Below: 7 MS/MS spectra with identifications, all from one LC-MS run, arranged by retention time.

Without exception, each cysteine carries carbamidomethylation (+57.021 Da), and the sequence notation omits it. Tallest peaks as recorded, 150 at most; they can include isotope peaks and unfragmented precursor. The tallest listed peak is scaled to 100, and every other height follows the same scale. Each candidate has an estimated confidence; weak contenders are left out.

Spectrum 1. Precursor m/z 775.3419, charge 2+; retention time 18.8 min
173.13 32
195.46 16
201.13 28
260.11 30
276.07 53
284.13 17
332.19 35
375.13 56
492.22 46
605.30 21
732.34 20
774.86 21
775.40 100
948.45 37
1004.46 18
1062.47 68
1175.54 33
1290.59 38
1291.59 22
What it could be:
#1 VCDINDNNICGGAK - 0.90
Assigned peaks: y2-NH3 at 201.13; b2 at 260.11; internal CD at 276.07; y4 at 332.19; b3 at 375.13; y5 at 492.22; y6 at 605.30; y10 at 1062.47; y11 at 1175.54; y12 at 1290.59; y12 M+1 at 1291.59

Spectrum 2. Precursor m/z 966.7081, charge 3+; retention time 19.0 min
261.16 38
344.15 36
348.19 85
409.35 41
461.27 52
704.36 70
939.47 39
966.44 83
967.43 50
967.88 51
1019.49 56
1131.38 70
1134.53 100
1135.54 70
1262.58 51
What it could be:
#1 DSSHNNDSNCCEDTQDSDINELSNK - 0.90
Assigned peaks: y2 at 261.16; y3 at 348.19; y4 at 461.27; y6 at 704.36; y9 at 1019.49; b10 at 1131.38; y10 at 1134.53; y10 M+1 at 1135.54; y11 at 1262.58

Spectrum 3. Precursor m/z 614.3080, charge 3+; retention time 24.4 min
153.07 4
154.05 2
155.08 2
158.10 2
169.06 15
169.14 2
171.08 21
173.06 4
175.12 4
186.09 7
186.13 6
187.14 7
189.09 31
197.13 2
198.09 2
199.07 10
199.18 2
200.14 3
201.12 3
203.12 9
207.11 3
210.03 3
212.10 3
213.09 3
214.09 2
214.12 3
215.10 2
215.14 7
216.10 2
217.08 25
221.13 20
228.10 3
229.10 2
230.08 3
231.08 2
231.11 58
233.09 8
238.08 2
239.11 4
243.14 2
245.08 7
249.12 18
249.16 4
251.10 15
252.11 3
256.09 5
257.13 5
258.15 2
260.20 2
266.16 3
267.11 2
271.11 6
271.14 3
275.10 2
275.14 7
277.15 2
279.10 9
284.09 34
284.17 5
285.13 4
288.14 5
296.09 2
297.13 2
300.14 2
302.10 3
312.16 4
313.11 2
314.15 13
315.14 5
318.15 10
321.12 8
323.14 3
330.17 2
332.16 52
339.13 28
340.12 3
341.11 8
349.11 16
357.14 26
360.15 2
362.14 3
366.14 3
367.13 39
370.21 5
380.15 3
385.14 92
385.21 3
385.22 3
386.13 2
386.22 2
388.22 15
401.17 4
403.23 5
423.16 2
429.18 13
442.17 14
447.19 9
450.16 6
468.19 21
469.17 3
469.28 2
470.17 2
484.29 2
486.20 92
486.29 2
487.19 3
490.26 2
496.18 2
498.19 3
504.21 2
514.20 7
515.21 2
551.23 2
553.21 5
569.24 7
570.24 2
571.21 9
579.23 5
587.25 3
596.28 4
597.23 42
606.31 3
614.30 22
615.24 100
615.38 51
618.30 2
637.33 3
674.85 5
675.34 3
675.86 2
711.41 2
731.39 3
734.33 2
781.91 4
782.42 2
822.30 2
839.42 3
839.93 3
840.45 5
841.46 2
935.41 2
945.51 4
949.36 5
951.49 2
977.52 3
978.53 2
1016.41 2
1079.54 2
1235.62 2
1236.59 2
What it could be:
#1 YDTLLEEHENLVTHK - 0.90
Assigned peaks: a2 at 251.10; a2 M+1 at 252.11; y2-H2O at 266.16; b2 at 279.10; y2 at 284.17; b3-H2O at 362.14; b3 at 380.15; y3 at 385.22; y4 at 484.29; b5 at 606.31; parent^3+ at 614.30; y10^2+ at 618.30; y11^2+ at 674.85; y6 at 711.41; y12^2+ at 731.39; y13^2+ at 781.91; y14^2+ at 839.42; y14^2+ M+1 at 839.93; y7 at 840.45; y8 at 977.52; y8 M+1 at 978.53; y10 at 1235.62

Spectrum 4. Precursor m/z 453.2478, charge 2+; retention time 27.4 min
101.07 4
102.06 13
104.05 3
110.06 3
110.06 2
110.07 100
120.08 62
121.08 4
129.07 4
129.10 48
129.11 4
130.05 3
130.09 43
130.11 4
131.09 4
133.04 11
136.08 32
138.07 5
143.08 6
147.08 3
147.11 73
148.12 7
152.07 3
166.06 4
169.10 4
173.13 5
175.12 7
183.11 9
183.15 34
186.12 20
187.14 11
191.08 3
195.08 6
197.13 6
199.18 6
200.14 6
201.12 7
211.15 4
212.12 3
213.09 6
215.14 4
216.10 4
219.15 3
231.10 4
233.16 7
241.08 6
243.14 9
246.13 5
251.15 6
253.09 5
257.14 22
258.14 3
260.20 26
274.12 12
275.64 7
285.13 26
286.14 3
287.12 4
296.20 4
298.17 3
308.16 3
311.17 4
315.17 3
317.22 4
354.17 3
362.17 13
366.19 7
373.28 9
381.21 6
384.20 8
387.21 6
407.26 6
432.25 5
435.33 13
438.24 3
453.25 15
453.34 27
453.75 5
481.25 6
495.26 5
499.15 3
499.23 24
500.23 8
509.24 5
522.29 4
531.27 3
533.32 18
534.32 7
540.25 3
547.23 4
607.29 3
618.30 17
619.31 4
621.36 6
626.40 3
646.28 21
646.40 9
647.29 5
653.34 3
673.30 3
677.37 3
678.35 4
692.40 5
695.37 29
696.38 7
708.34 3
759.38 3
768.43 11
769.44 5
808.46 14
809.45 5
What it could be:
#1 HFVDFIK - 0.99
Assigned peaks: immonium H at 110.07; immonium F at 120.08; immonium F M+1 at 121.08; y1-H2O at 129.10; y1-NH3 at 130.09; y1-NH3 M+1 at 131.09; y1 at 147.11; y1 M+1 at 148.12; a2 at 257.14; a2 M+1 at 258.14; y2 at 260.20; b2 at 285.13; b2 M+1 at 286.14; internal FVD at 362.17; b3-H2O at 366.19; b3 at 384.20; y3 at 407.26; parent^2+ at 453.25; parent^2+ M+1 at 453.75; b4 at 499.23; b4 M+1 at 500.23; internal FVDF at 509.24; y4 at 522.29; y5 at 621.36; b6 at 759.38; y6 at 768.43; y6 M+1 at 769.44

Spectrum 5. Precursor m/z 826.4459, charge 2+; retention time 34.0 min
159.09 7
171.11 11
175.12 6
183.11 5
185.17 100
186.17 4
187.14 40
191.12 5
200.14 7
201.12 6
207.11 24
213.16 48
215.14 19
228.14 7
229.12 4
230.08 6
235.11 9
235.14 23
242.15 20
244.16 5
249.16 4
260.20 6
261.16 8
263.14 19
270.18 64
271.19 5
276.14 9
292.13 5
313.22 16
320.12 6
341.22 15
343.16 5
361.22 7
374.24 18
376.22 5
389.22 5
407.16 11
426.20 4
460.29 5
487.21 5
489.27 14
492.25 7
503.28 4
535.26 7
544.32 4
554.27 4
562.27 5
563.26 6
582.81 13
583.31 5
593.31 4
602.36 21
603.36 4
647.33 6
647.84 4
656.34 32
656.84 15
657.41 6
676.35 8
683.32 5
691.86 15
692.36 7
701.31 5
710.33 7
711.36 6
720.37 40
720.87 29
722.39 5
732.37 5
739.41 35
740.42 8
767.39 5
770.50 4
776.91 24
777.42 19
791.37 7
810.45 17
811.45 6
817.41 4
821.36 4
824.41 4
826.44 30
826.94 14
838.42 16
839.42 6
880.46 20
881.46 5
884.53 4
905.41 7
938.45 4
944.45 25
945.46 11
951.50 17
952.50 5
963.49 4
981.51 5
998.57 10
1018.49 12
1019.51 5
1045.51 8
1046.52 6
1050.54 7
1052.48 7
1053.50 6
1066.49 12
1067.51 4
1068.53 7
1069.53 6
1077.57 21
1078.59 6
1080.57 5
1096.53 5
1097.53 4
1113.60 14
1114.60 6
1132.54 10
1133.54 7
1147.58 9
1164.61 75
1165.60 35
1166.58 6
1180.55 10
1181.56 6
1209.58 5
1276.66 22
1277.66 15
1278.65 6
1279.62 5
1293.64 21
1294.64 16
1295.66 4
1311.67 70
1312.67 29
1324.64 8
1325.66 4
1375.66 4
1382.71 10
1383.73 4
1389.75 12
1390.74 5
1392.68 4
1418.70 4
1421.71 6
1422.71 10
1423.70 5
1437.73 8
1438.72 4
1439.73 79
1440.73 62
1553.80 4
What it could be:
#1 YVIYDNNLLQLQR - 0.90
Assigned peaks: y1 at 175.12; a2 at 235.14; b2 at 263.14; b3 at 376.22; y4 at 544.32; y5 at 657.41; parent^2+ at 826.44; parent^2+ M+1 at 826.94; y7 at 884.53; y8 at 998.57; y9 at 1113.60; y9 M+1 at 1114.60; y10 at 1276.66; y10 M+1 at 1277.66; y11 at 1389.75

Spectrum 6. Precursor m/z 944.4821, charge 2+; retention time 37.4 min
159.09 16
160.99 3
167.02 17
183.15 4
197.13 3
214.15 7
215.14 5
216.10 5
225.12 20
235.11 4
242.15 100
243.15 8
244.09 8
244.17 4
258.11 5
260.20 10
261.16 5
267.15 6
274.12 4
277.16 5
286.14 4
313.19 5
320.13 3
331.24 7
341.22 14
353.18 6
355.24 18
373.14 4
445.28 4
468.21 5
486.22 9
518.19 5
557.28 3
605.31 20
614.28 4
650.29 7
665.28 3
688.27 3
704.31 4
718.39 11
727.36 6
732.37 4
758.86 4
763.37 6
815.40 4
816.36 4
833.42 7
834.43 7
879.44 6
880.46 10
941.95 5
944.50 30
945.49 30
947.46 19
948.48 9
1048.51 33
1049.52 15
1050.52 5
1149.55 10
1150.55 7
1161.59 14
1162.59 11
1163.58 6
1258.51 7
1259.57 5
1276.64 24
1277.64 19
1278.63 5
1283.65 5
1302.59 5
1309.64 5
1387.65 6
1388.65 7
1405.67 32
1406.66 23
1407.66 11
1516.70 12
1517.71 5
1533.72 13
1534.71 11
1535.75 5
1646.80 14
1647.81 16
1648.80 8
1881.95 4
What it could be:
#1 LQLQEDLTNDICNALK - 0.99
Assigned peaks: internal LT-H2O at 197.13; a2 at 214.15; internal LT at 215.14; internal TN at 216.10; b2-NH3 at 225.12; b2 at 242.15; b2 M+1 at 243.15; internal QE at 258.11; y2 at 260.20; internal IC at 274.12; y3 at 331.24; b3 at 355.24; internal QED at 373.14; y4 at 445.28; internal LQED at 486.22; y5 at 605.31; y6 at 718.39; b6 at 727.36; y13-NH3^2+ at 758.86; y7-H2O at 815.40; y7 at 833.42; y7 M+1 at 834.43; y15-NH3^2+ at 879.44; y8 at 947.46; y8 M+1 at 948.48; y9 at 1048.51; y9 M+1 at 1049.52; y9 M+2 at 1050.52; y10 at 1161.59; y10 M+1 at 1162.59; y10 M+2 at 1163.58; y11 at 1276.64; y11 M+1 at 1277.64; b11 at 1283.65; y12-H2O at 1387.65; y12-NH3 at 1388.65; y12 at 1405.67; y12 M+1 at 1406.66; y12 M+2 at 1407.66; y13-NH3 at 1516.70; y13-NH3 M+1 at 1517.71; y13 at 1533.72; y13 M+1 at 1534.71; y14 at 1646.80

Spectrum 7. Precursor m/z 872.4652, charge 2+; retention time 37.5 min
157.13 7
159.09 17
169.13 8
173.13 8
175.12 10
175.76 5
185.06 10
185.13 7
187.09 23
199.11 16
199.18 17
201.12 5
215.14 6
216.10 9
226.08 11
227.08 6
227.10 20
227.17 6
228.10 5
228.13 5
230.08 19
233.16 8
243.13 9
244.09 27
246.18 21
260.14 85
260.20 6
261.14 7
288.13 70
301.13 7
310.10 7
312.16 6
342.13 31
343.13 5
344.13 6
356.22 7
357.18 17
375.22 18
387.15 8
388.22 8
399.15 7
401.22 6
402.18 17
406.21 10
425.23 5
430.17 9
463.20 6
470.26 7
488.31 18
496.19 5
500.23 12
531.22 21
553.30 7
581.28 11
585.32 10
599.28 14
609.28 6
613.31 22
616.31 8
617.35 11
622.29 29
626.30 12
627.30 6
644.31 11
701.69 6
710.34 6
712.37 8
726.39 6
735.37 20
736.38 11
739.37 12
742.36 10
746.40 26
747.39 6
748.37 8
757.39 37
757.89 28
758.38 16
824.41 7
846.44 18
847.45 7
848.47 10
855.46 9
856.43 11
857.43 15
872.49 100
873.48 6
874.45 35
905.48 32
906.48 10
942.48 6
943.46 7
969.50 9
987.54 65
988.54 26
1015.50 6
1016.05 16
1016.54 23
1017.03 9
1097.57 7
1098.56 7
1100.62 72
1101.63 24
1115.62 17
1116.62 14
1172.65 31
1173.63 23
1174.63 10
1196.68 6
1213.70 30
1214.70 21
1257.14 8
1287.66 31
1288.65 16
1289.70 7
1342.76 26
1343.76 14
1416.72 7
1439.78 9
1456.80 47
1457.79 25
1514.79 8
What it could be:
#1 TWNELLLQEEIEVK - 0.99
Assigned peaks: immonium W at 159.09; internal LL-CO at 199.18; internal EL-CO at 215.14; internal NE-CO at 216.10; internal NE-H2O at 226.08; internal LL at 227.17; internal EL at 243.13; internal NE at 244.09; y2 at 246.18; a2 at 260.14; a2 M+1 at 261.14; b2 at 288.13; internal WN at 301.13; internal ELL at 356.22; internal NEL at 357.18; y3 at 375.22; internal QEE at 387.15; b3 at 402.18; internal WNE at 430.17; y4 at 488.31; internal LQEE at 500.23; b4 at 531.22; a5 at 616.31; y5 at 617.35; b5-H2O at 626.30; b5 at 644.31; b6-H2O at 739.37; y6 at 746.40; b6 at 757.39; b6 M+1 at 758.38; y7-H2O at 856.43; y7-NH3 at 857.43; y7 at 874.45; y8 at 987.54; y8 M+1 at 988.54; y9 at 1100.62; y9 M+1 at 1101.63; y10-NH3 at 1196.68; y10 at 1213.70; y10 M+1 at 1214.70; y11 at 1342.76; y11 M+1 at 1343.76; y12-NH3 at 1439.78; y12 at 1456.80; y12 M+1 at 1457.79
Probable co-eluting peptide: DNPEDGPLGLLSECVK (2+, m/z 871.92): b2 at 230.08; y3 at 406.21; y5 at 622.29; y6 at 735.37; y8 at 905.48; y12 at 1287.66

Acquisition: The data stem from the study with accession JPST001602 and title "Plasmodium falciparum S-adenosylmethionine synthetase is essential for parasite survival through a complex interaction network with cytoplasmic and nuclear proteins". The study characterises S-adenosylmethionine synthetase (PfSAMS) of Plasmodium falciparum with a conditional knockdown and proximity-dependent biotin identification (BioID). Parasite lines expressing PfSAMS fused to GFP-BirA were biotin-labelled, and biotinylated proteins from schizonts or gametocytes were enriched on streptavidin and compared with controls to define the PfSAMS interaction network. Recorded for this sample: organism: Plasmodium falciparum; strain: NF54; extract: streptavidin pull-down of biotinylated proteins; method: nanoLC-MS/MS Orbitrap Exploris 480 DDA positive mode. The proteins underwent trypsin digestion. The fragments were produced by HCD.